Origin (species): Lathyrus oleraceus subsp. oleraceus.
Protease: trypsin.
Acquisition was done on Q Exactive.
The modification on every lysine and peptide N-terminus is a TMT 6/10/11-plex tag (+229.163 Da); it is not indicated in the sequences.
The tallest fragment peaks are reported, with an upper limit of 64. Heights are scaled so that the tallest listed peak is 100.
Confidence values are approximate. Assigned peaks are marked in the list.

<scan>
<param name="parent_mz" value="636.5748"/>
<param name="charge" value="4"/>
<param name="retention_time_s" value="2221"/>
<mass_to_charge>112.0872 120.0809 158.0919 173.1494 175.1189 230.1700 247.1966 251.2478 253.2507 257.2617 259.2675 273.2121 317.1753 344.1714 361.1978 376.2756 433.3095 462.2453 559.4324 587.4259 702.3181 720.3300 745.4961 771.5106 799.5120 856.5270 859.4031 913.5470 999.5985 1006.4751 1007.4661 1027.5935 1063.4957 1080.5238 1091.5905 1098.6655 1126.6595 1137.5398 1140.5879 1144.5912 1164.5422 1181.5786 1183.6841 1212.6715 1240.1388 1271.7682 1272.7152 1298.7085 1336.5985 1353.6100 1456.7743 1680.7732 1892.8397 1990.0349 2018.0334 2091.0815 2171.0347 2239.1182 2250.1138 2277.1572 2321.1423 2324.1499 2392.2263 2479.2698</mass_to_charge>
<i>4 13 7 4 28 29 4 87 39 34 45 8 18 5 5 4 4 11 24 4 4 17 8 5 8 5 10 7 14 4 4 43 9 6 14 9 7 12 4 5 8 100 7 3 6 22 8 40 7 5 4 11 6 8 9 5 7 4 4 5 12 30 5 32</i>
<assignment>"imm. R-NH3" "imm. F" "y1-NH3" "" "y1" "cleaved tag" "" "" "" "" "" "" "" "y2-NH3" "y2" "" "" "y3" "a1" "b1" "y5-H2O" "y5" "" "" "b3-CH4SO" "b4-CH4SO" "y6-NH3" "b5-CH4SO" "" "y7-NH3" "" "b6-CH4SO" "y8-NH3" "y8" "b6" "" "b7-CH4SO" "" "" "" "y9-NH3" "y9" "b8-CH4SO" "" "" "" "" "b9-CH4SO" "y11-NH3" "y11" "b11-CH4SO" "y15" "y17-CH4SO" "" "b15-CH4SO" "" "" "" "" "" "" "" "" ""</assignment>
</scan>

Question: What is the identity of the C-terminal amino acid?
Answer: Residue: arginine (R).

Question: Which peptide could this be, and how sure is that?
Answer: KM[Oxidation]EGGNVGDTGFREETWR 99%

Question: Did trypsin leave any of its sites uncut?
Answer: The enzyme failed to cut after K1 and R13, giving a count of 2.

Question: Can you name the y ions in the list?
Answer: y1, y2, y3, y5, y8, y9, y11 and y15.

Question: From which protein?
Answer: Late embryogenesis abundant protein ECP63-like domain-containing protein (KIW84_062107, A0A9D5A5D8, Pisum sativum), residues 302 to 319.

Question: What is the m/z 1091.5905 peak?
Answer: m/z 1091.5905 corresponds to b6, i.e. the first 6 residues (KMEGGN), charge 1+.